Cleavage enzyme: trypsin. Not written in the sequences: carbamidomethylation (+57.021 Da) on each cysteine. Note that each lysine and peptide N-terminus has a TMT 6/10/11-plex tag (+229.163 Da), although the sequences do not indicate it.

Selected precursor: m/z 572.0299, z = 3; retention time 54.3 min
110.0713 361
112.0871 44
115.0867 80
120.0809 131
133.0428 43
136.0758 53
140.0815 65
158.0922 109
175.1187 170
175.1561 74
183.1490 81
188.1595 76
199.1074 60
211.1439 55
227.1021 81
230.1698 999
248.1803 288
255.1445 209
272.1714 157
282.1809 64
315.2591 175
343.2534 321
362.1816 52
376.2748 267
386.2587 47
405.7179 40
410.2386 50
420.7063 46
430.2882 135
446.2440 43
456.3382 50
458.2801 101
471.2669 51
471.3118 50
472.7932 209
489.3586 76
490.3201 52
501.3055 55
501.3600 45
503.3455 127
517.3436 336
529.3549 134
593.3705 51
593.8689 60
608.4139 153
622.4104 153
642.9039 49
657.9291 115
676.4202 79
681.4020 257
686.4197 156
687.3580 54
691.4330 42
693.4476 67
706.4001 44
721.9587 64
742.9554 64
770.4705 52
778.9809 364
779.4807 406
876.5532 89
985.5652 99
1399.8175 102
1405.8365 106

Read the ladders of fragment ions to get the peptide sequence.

The neutral mass is 1713.068 Da for the 3+ precursor at m/z 572.0299.

y series | from C-terminus | start H2O + H+ (19.018):
y1 175.1187: +156.1009 = R
y2 272.1714: +97.0527 = P
y4 471.2669: +199.0955 = a mass that would fit A + Q
y6 681.4020: +210.1351 = a mass that would fit L/I + P
Interval from the last y ion to the full peptide (MH+): 1032.67 = a gap, left open

For the b series, read from the N-terminus and start from a proton (1.007):
b1 343.2534: +342.2461 = L/I with the terminal +229.16
b2 430.2882: +87.0348 = S
b3 529.3549: +99.0667 = V
b4 676.4202: +147.0653 = F

b 676.4202 plus y 681.4020 differs from the neutral mass plus two protons by 357.26 = K(+229.16)

Together the steps give LSVFK<gap 210.1351><gap 199.0955>PR, with each open stretch written as its mass. Any L could be I.

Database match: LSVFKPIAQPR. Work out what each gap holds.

PI accounts for the 210.1351 gap (calc. 210.137).
AQ accounts for the 199.0955 gap (calc. 199.096).
Total: 1713.071 Da calculated, 1713.068 Da from the precursor.

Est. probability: 0.99
Explained peaks: {"immonium R-NH3": 112.0871, "immonium F": 120.0809, "y_1-NH3": 158.0922, "y_1": 175.1187, "tag ion": 230.1698, "y_2-NH3": 255.1445, "y_2": 272.1714, "internal PIA": 282.1809, "a_1": 315.2591, "b_1": 343.2534, "internal PIAQ": 410.2386, "b_2": 430.2882, "y_4": 471.2669, "a_3": 501.3600, "b_5++": 517.3436, "b_3": 529.3549, "y_8++": 593.3705, "y_8++ isotope": 593.8689, "b_7++": 622.4104, "y_9++": 642.9039, "b_8++": 657.9291, "b_4": 676.4202, "y_6": 681.4020, "y_10++": 686.4197, "internal SVFK": 691.4330, "b_9++": 721.9587}